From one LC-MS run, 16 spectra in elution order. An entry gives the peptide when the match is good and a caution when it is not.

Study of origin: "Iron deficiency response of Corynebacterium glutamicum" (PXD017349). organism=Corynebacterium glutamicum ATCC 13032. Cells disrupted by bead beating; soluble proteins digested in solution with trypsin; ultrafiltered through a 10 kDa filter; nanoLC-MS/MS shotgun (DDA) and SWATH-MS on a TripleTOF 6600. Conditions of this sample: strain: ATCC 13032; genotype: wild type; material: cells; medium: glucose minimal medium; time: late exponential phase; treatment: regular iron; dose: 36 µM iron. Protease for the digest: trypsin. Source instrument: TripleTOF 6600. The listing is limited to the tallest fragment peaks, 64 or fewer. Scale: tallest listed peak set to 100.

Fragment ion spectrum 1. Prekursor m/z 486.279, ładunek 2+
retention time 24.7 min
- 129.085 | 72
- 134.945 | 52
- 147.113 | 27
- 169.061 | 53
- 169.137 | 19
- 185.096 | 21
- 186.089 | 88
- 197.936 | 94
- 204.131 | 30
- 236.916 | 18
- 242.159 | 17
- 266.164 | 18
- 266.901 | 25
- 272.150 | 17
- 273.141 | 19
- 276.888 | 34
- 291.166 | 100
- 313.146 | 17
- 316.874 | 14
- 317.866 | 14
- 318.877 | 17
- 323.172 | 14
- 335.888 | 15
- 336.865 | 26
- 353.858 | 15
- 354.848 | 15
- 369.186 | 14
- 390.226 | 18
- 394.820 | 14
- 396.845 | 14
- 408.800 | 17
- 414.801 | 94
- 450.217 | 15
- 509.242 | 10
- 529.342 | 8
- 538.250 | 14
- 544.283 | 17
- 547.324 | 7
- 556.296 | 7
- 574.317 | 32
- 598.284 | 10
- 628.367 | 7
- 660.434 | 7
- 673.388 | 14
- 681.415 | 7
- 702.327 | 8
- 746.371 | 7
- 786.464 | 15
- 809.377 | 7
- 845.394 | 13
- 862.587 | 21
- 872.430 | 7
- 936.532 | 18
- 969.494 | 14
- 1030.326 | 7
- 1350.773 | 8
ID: GQLVSPVSGK - 0.99
Calculated mass: 970.5447 Da
Cleavages seen: 6 of 9
From protein: protein-N(pi)-phosphohistidine--sucrose phosphotransferase (Cgl2642, Q8NMD6)
Protein's organism: Corynebacterium glutamicum
Peak assignments:
y1: 147.113
y2: 204.131
y3: 291.166
y6: 574.317
y7: 673.388
y8: 786.464
b2: 186.089
b2-NH3: 169.061

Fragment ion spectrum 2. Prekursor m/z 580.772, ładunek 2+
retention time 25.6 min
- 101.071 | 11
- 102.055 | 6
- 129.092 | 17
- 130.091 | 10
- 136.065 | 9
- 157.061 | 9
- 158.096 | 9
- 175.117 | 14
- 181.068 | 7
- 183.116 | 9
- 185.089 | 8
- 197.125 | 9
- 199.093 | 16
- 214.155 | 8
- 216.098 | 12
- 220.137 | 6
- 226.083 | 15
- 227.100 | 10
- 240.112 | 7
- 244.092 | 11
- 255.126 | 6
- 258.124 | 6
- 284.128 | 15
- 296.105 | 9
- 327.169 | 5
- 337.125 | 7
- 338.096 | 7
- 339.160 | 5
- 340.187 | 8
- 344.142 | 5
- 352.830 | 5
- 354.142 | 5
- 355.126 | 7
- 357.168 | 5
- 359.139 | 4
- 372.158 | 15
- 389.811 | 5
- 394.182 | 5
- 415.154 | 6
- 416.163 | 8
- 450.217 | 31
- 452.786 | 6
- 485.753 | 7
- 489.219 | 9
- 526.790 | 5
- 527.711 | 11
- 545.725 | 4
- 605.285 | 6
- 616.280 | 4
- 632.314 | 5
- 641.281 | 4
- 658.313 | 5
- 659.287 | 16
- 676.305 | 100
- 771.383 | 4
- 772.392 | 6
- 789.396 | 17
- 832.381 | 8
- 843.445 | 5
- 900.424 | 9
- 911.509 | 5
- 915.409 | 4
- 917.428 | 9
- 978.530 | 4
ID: NEQLPEGMSR - 0.99
Calculated mass: 1159.5292 Da
Cleavages seen: 5 of 9
From protein: DUF5926 domain-containing protein (Cgl2906, Q8NLN4)
Protein's organism: Corynebacterium glutamicum
Peak assignments:
y1: 175.117
y4: 450.217
y6: 676.305
y7: 789.396
b2: 244.092
b3: 372.158
y6-NH3: 659.287
y7-H2O: 771.383
y8-NH3: 900.424
b2-H2O: 226.083
b3-H2O: 354.142
b3-NH3: 355.126
a2: 216.098
internal LPE: 340.187
Q immonium: 101.071
E immonium: 102.055

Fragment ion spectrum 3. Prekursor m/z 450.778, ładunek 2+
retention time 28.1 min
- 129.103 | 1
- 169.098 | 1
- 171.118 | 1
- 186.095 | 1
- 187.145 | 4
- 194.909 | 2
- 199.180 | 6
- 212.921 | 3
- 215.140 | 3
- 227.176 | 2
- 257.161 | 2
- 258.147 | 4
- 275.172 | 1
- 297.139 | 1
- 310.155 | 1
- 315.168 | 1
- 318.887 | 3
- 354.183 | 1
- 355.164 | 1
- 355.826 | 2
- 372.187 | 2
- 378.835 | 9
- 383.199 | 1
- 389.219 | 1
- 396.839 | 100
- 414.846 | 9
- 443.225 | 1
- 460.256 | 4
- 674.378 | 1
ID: LITIANQK - 0.90
Calculated mass: 899.5440 Da
Cleavages seen: 4 of 7
From protein: ATPases involved in chromosome partitioning (Cgl3095, Q8NL54)
Protein's organism: Corynebacterium glutamicum
Peak assignments:
y2: 275.172
y3: 389.219
y4: 460.256
y6: 674.378
b2: 227.176
y1-H2O: 129.103
y2-H2O: 257.161
y2-NH3: 258.147
y3-NH3: 372.187
y4-NH3: 443.225
a2: 199.180

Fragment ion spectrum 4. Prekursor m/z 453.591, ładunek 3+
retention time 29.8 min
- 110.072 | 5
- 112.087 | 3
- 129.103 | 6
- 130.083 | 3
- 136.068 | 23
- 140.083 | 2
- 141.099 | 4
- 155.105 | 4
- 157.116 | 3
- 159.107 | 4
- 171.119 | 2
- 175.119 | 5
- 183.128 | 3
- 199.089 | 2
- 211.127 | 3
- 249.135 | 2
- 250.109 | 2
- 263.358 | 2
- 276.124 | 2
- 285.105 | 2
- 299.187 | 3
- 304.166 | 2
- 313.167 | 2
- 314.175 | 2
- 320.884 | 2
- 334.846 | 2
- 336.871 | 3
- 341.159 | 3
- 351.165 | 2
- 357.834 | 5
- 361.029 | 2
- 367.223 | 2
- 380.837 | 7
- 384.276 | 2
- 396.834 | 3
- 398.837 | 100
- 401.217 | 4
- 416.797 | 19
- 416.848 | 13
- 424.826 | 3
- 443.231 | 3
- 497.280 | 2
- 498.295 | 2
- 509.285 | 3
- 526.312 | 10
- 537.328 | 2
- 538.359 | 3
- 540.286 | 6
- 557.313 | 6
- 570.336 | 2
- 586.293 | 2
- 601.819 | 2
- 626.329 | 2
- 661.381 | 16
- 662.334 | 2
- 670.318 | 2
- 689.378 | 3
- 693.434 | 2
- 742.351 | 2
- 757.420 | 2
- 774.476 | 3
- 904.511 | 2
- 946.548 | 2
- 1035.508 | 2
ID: RAALGGYLPERR - 0.90
Calculated mass: 1357.7579 Da
Cleavages seen: 5 of 11
From protein: Pyruvate dehydrogenase E1 component (aceE, Q8NNF6)
Protein's organism: Corynebacterium glutamicum
Peak assignments:
y1: 175.119
y4: 557.313
b3: 299.187
b6: 526.312
b7: 689.378
y3-NH3: 443.231
y4-NH3: 540.286
b6-NH3: 509.285
a7: 661.381
R-NH3 immonium: 112.087

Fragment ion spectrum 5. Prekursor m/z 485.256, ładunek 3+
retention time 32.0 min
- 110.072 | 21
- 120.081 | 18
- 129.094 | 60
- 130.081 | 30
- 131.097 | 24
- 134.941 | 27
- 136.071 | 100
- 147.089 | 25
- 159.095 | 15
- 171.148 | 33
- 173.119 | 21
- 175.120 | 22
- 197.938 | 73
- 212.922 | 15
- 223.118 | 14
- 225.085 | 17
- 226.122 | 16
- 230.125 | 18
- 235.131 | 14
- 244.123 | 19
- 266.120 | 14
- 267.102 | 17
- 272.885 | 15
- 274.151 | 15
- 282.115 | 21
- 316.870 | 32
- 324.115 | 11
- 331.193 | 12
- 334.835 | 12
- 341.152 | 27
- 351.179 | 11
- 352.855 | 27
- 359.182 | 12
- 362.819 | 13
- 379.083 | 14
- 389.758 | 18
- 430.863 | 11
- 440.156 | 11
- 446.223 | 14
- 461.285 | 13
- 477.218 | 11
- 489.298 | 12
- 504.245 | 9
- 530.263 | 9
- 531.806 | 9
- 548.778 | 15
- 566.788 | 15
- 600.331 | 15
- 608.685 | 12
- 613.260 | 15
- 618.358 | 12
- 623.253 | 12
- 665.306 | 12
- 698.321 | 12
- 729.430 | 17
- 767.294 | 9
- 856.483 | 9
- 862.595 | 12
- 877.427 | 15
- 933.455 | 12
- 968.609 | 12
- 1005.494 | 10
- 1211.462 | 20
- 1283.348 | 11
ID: VVTAASGSYEQTLK - 0.60
Peak assignments:
y4: 489.298
y5: 618.358
y5-H2O: 600.331
a2: 171.148

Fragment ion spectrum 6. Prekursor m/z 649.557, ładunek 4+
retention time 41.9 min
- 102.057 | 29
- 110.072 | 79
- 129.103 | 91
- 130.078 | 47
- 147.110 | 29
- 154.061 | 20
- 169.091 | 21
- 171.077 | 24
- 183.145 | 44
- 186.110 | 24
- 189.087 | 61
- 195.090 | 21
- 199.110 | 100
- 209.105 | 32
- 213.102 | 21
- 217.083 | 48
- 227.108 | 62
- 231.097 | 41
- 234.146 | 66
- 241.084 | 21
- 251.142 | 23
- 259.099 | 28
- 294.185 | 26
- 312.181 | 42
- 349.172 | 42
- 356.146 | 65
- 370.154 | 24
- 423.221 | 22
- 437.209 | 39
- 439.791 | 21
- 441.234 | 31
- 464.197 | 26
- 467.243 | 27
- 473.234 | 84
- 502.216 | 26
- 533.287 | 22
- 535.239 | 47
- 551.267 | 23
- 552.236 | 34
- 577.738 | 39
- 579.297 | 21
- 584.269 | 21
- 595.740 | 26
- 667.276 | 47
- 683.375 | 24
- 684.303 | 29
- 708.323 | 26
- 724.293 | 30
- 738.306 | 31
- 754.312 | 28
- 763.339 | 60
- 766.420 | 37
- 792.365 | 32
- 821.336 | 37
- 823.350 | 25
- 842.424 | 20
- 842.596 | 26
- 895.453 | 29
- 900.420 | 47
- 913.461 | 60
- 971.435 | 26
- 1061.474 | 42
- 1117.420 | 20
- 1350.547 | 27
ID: SEGKAPLTEVPEEEQAHLDADDSK - 0.99
Calculated mass: 2594.1984 Da
Cleavages seen: 12 of 23
From protein: Pyruvate carboxylase (Cgl0689, H7C7K2)
Protein's organism: Corynebacterium glutamicum
Peak assignments:
y1: 147.110
y2: 234.146
y3: 349.172
y4: 464.197
y5: 535.239
y7: 763.339
y8: 900.420
y9: 971.435
y19+++: 708.323
b2: 217.083
b5: 473.234
b7: 683.375
b9: 913.461
y1-H2O: 129.103
b8-H2O: 766.420
b9-H2O: 895.453
a2: 189.087
internal PEE: 356.146
internal PLTE: 441.234
H immonium: 110.072

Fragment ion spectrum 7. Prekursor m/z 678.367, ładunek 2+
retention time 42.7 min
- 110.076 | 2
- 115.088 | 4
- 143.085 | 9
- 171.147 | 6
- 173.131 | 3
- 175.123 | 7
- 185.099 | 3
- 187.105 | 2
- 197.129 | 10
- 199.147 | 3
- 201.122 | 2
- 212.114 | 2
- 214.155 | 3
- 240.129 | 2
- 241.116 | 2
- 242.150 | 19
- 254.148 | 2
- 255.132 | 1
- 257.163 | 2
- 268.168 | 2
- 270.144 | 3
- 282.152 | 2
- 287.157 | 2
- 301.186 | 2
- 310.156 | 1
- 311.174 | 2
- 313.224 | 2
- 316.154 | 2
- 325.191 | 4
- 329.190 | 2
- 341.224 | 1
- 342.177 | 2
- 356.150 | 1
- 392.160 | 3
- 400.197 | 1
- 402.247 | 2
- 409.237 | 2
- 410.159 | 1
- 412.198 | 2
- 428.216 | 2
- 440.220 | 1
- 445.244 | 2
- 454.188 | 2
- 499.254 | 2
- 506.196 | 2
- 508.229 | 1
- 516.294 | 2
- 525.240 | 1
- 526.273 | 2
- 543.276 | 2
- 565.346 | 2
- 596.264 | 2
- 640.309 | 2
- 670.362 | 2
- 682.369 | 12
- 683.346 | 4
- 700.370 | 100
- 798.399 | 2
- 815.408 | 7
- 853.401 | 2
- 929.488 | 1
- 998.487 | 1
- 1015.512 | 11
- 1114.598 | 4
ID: AAVVSIDPSNGAVR - 0.90
Calculated mass: 1354.7205 Da
Cleavages seen: 8 of 13
From protein: Membrane carboxypeptidase (Penicillin-binding protein) (Cgl2986, Q8NLF6)
Protein's organism: Corynebacterium glutamicum
Peak assignments:
y1: 175.123
y4: 402.247
y5: 516.294
y7: 700.370
y8: 815.408
y10: 1015.512
y11: 1114.598
b2: 143.085
b3: 242.150
b4: 341.224
y2-NH3: 257.163
y5-NH3: 499.254
y7-H2O: 682.369
y7-NH3: 683.346
y7-NH3++: 342.177
y10-NH3: 998.487
a2: 115.088
a3: 214.155
a4: 313.224
internal VV: 199.147
internal SID: 316.154

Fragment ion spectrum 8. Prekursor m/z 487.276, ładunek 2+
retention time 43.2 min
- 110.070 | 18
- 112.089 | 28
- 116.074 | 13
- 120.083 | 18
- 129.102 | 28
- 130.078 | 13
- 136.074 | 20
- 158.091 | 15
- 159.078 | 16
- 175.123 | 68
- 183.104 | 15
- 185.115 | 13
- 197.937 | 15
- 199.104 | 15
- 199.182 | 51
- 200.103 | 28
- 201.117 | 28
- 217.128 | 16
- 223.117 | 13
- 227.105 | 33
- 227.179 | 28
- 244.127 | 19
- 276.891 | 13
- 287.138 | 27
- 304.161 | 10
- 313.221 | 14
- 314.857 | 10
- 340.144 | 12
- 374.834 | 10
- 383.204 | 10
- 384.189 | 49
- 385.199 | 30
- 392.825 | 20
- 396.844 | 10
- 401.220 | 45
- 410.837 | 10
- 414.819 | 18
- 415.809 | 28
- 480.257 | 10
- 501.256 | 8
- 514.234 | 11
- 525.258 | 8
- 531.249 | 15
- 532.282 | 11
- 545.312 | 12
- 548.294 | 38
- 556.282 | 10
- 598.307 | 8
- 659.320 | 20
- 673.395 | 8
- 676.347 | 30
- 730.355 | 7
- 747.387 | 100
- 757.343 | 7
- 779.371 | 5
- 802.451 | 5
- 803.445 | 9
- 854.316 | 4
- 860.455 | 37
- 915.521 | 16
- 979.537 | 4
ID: ILAQFPER - 0.99
Calculated mass: 972.5393 Da
Cleavages seen: 7 of 7
From protein: Isocitrate dehydrogenase [NADP] (icd, P50216)
Protein's organism: Corynebacterium glutamicum
Peak assignments:
y1: 175.123
y2: 304.161
y3: 401.220
y4: 548.294
y5: 676.347
y6: 747.387
y7: 860.455
b2: 227.179
y1-NH3: 158.091
y2-NH3: 287.138
y3-H2O: 383.204
y3-NH3: 384.189
y4-NH3: 531.249
y5-NH3: 659.320
y6-NH3: 730.355
a2: 199.182
R-NH3 immonium: 112.089
F immonium: 120.083

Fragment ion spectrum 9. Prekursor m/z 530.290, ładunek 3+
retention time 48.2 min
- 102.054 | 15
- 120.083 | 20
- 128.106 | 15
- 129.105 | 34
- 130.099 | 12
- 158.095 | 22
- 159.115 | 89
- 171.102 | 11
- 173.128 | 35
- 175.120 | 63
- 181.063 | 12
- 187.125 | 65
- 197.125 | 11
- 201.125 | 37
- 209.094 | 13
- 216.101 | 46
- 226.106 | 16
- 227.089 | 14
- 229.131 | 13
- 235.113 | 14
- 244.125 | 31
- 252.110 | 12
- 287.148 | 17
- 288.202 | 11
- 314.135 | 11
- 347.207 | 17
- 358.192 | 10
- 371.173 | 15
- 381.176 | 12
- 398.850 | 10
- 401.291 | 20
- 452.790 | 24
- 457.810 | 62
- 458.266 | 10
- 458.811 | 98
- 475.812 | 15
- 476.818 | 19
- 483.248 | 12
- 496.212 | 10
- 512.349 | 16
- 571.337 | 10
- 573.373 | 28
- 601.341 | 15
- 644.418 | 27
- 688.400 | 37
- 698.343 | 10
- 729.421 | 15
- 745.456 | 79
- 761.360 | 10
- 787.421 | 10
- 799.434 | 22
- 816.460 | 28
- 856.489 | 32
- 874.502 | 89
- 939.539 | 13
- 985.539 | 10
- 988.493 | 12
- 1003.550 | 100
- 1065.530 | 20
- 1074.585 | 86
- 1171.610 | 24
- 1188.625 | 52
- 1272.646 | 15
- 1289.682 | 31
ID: ISVTNAEETDKLLR - 0.99
Calculated mass: 1587.8468 Da
Cleavages seen: 11 of 13
From protein: Aromatic amino acid aminotransferase (pat, Q8NTT4)
Protein's organism: Corynebacterium glutamicum
Peak assignments:
y1: 175.120
y2: 288.202
y3: 401.291
y5: 644.418
y6: 745.456
y7: 874.502
y8: 1003.550
y9: 1074.585
y10: 1188.625
y11: 1289.682
b2: 201.125
y1-NH3: 158.095
y4-NH3: 512.349
y7-H2O: 856.489
y8-H2O: 985.539
y10-NH3: 1171.610
y11-NH3: 1272.646
b7-NH3: 698.343
a2: 173.128
internal TN: 216.101
internal TDKL: 458.266
E immonium: 102.054

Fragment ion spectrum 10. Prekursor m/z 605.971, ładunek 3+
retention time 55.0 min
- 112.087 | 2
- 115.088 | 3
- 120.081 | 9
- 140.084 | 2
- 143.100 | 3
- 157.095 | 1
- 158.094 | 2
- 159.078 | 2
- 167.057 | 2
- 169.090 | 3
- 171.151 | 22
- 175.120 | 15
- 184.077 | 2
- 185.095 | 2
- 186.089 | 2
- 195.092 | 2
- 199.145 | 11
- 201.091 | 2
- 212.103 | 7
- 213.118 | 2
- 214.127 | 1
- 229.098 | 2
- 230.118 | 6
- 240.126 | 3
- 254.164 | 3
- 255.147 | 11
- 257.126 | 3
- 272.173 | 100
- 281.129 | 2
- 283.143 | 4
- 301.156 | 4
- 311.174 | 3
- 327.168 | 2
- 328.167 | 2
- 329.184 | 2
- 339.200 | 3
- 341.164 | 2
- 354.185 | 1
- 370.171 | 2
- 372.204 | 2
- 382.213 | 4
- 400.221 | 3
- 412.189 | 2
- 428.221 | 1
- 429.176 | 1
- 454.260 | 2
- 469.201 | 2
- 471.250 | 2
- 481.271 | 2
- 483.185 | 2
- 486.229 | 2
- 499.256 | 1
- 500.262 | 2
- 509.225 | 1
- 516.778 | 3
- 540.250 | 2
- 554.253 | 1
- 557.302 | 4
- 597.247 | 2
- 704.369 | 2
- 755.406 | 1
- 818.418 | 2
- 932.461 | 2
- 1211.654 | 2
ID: VVASAAANAENNFGLDPR - 0.90
Calculated mass: 1814.8911 Da
Cleavages seen: 8 of 17
From protein: Large ribosomal subunit protein uL22 (rplV, Q8NT02)
Protein's organism: Corynebacterium glutamicum
Peak assignments:
y1: 175.120
y2: 272.173
y5: 557.302
y6: 704.369
y7: 818.418
y8: 932.461
b2: 199.145
b9: 755.406
y1-NH3: 158.094
y2-H2O: 254.164
y2-NH3: 255.147
y3-NH3: 370.171
b4-H2O: 339.200
a2: 171.151
internal AS: 159.078
internal AN: 186.089
internal AAN: 257.126
internal VASA: 329.184
internal NAEN: 429.176
R-NH3 immonium: 112.087
F immonium: 120.081

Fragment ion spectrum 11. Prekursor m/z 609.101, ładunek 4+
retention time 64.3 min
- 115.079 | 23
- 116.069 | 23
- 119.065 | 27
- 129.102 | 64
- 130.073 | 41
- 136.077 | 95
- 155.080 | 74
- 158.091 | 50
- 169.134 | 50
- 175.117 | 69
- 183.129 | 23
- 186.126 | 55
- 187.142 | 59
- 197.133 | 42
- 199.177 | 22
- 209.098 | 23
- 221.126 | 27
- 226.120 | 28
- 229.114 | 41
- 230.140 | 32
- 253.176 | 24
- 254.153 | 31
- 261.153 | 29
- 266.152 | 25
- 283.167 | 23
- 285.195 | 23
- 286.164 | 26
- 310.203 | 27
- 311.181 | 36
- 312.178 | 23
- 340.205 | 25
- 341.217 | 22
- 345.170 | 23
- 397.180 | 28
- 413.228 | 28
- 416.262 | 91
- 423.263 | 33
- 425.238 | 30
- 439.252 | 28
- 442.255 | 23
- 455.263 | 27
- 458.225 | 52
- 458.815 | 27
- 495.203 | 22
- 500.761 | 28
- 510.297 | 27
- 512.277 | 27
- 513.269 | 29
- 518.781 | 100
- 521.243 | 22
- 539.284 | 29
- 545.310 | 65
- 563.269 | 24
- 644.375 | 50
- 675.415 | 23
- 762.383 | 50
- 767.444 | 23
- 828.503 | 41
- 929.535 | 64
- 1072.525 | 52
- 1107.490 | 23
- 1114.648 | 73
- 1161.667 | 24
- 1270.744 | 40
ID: TKNNPVLIGEPGVGKTAIVEGLAR - 0.90
Calculated mass: 2432.3751 Da
Cleavages seen: 9 of 23
From protein: Chaperone protein ClpB (clpB, P53532)
Protein's organism: Corynebacterium glutamicum
Peak assignments:
y1: 175.117
y4: 416.262
y5: 545.310
y6: 644.375
y8: 828.503
y9: 929.535
y11: 1114.648
y13: 1270.744
b7: 767.444
y1-NH3: 158.091

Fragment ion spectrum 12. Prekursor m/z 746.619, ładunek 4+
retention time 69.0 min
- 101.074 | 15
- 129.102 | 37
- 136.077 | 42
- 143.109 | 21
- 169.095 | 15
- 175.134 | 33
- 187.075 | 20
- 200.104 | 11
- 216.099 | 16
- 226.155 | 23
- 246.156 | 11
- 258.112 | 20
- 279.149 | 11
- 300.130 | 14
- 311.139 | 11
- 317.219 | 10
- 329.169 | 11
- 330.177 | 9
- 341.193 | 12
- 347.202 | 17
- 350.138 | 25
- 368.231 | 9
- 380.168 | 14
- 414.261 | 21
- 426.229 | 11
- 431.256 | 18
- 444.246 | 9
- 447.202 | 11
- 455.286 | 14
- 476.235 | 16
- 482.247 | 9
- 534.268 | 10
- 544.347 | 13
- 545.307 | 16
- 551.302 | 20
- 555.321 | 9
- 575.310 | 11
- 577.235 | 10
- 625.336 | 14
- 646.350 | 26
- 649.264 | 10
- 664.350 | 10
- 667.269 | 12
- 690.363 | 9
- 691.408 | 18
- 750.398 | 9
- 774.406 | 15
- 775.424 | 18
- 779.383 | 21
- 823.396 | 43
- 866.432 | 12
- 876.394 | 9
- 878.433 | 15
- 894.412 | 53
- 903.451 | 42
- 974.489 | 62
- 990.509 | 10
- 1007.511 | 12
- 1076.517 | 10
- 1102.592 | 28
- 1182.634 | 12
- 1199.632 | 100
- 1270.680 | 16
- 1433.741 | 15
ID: KVSETYDALSQAAGEYAPKAEQAVETAR - 0.99
Calculated mass: 2982.4571 Da
Cleavages seen: 15 of 27
From protein: Late embryogenesis abundant protein (Cgl0033, Q8NUA6)
Protein's organism: Corynebacterium glutamicum
Peak assignments:
y2: 246.156
y3: 347.202
y5: 575.310
y6: 646.350
y7: 774.406
y8: 903.451
y9: 974.489
y10: 1102.592
y11: 1199.632
y12: 1270.680
y13: 1433.741
b4: 444.246
b7: 823.396
b8: 894.412
b9: 1007.511
y3-NH3: 330.177
y11-NH3: 1182.634
b4-H2O: 426.229
b8-H2O: 876.394
b10-H2O: 1076.517
internal QA: 200.104
internal SQ: 216.099
internal PK: 226.155
internal APKA: 368.231
Y immonium: 136.077

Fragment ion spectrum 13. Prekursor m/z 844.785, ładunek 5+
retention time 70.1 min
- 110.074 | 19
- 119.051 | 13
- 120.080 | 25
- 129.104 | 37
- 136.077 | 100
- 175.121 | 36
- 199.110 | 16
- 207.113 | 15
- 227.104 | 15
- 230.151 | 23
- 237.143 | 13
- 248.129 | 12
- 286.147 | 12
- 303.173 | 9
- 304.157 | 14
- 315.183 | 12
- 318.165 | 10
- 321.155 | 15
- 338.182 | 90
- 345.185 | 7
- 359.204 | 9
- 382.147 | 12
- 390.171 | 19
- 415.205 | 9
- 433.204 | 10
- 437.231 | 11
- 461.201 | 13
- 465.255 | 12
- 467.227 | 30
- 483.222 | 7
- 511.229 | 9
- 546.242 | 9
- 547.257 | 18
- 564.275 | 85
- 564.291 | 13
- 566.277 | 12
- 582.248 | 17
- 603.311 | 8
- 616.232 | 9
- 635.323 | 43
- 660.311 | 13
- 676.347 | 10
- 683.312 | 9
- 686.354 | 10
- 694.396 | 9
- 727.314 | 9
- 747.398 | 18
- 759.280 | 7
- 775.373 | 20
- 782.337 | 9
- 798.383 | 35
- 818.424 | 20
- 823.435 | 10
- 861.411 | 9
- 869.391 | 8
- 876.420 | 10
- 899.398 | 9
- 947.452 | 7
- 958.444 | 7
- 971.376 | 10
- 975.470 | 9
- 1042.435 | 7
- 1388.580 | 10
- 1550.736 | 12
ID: TKEFFGLAPYEAEHEDAYYADEPRYEGTAAYAPEYR - 0.60
Peak assignments:
y1: 175.121
y2: 338.182
y3: 467.227
y4: 564.275
y5: 635.323
y5++: 318.165
y6: 798.383
b2: 230.151
b7: 823.435
y2-NH3: 321.155
y4-NH3: 547.257
internal EP-CO: 199.110
internal EP: 227.104
internal PYE: 390.171
internal FFGL: 465.255
H immonium: 110.074
F immonium: 120.080
Y immonium: 136.077

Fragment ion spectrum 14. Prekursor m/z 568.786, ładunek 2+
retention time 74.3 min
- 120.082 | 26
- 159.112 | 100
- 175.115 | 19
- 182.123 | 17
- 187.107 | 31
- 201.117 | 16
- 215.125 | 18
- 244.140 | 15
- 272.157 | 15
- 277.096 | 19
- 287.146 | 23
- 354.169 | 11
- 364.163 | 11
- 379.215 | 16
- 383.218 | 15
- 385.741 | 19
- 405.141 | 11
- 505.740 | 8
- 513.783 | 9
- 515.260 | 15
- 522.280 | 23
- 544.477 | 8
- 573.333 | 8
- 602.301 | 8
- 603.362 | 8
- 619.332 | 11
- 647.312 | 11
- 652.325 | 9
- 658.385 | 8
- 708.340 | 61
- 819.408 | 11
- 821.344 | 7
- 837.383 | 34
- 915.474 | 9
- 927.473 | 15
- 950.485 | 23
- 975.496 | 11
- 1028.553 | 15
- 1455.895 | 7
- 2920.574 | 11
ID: SVLEWAFER - 0.90
Calculated mass: 1135.5662 Da
Cleavages seen: 3 of 8
From protein: Quinolinate synthase (nadA, Q8NRI0)
Protein's organism: Corynebacterium glutamicum
Peak assignments:
y5: 708.340
y6: 837.383
y7: 950.485
b2: 187.107
a2: 159.112
F immonium: 120.082

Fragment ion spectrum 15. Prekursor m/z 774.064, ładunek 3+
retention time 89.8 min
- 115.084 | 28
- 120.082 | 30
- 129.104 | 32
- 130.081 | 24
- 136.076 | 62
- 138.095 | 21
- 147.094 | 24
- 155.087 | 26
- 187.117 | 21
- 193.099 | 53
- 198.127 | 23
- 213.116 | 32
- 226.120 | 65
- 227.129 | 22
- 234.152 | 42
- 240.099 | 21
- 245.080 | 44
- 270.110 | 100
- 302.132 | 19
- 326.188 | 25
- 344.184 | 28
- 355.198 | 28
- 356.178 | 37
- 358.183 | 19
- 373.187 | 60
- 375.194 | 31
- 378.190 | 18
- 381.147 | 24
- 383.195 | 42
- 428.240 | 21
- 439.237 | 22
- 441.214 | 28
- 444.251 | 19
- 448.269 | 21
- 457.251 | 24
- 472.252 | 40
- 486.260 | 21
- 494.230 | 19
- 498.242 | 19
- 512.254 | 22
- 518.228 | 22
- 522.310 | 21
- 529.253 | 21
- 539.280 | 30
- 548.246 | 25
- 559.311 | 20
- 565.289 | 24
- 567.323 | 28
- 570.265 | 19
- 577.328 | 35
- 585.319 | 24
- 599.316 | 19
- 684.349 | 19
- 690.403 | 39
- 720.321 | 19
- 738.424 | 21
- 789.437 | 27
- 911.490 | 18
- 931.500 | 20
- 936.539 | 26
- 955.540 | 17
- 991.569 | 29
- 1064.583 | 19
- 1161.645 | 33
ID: GYDEQPGDLLAPQFVIETLSK - 0.90
Calculated mass: 2319.1634 Da
Cleavages seen: 6 of 20
From protein: Acetolactate synthase large subunit (ilvB, P42463)
Protein's organism: Corynebacterium glutamicum
Peak assignments:
y4: 448.269
y5: 577.328
y6: 690.403
y8: 936.539
y9: 1064.583
y10: 1161.645
y5-H2O: 559.311
a2: 193.099
F immonium: 120.082
Y immonium: 136.076

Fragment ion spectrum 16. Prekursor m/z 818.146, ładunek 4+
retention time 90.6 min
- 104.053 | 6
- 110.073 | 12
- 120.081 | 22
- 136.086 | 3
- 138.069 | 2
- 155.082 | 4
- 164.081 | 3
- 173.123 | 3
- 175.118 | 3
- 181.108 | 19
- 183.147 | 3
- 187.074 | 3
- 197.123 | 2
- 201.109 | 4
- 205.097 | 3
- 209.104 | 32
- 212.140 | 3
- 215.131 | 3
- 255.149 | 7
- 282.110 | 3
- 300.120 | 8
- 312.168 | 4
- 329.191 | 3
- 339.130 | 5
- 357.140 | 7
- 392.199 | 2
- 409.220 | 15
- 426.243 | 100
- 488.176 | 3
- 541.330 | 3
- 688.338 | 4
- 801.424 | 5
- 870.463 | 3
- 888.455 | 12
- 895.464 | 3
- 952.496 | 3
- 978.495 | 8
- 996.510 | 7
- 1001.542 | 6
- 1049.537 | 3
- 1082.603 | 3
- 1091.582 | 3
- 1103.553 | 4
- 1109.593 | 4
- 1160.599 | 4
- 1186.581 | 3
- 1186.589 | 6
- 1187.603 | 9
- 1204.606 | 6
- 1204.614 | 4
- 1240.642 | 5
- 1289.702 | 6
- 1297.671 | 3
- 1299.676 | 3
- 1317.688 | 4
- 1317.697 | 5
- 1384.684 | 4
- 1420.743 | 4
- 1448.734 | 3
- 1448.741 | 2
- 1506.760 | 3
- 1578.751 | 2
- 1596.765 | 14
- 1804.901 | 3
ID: HAPDGRENLLTIMGPSDMFGELSIFDPGPR - 0.90
Calculated mass: 3268.5645 Da
Cleavages seen: 13 of 29
From protein: CRP-like cAMP-activated global transcriptional regulator (glxR, Q79VI7)
Protein's organism: Corynebacterium glutamicum
Peak assignments:
y1: 175.118
y3: 329.191
y4: 426.243
y6: 688.338
y7: 801.424
y8: 888.455
y9: 1001.542
y11: 1187.603
b2: 209.104
b10: 1103.553
b11: 1204.606
b12: 1317.688
b13: 1448.734
y2-NH3: 255.149
y3-NH3: 312.168
y4-NH3: 409.220
b11-H2O: 1186.589
b12-H2O: 1299.676
a2: 181.108
internal GP: 155.082
internal FG: 205.097
internal PSD-H2O: 282.110
internal PSD: 300.120
internal GPSD: 357.140
M immonium: 104.053
H immonium: 110.073
F immonium: 120.081